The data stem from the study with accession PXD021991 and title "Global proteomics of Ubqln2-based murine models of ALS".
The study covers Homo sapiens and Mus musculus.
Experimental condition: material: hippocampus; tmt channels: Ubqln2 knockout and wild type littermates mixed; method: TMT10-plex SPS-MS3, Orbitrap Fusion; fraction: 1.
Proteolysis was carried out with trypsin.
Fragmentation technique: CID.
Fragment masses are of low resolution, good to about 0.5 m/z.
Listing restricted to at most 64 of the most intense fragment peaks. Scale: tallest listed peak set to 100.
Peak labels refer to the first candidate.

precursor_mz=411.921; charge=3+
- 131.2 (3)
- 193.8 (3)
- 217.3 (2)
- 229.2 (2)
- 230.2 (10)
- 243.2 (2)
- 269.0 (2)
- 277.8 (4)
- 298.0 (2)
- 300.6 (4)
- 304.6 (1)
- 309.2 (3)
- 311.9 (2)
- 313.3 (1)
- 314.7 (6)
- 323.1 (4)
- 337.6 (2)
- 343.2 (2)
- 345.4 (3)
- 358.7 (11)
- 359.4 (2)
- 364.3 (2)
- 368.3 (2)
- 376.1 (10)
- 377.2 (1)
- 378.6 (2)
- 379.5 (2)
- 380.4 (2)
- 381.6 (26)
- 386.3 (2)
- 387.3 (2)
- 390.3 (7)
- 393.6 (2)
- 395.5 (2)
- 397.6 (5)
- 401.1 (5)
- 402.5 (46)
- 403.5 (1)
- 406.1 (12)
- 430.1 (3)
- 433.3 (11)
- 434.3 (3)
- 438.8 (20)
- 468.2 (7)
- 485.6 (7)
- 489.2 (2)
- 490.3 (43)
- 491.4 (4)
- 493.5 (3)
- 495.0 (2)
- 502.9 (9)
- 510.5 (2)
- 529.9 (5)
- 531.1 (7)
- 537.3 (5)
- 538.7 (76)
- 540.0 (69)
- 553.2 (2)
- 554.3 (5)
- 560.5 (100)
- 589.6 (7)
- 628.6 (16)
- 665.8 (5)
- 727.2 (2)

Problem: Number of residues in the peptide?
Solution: The peptide is 7 residues long.

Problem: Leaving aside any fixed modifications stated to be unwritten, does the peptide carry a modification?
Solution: Yes, a TMT 6/10/11-plex tag on the N-terminus, carbamidomethylation on C3 and a TMT 6/10/11-plex tag on K7.

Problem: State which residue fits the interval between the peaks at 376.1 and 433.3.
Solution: The step is 57.2; glycine (G) has residue mass 57.0 and matches it.

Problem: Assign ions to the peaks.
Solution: 376.1 y1 +K(tmt); 433.3 y2 +G; 490.3 y3 +G; 386.3 b1 +(tmt)-R; 406.1 precursor-H2O+++; 377.2 y1 isotope; 434.3 y2 isotope; 491.4 y3 isotope

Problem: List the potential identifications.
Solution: (tmt)-RVC(cam)VGGK(tmt)
ID confidence: 0.98

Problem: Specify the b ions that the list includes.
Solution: b1.

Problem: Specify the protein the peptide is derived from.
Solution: Serine/threonine-protein phosphatase 2A 55 kDa regulatory subunit B gamma isoform (PPP2R2C, Q9Y2T4, Homo sapiens), residues 392 to 398 (other genes whose proteins hold it: 1).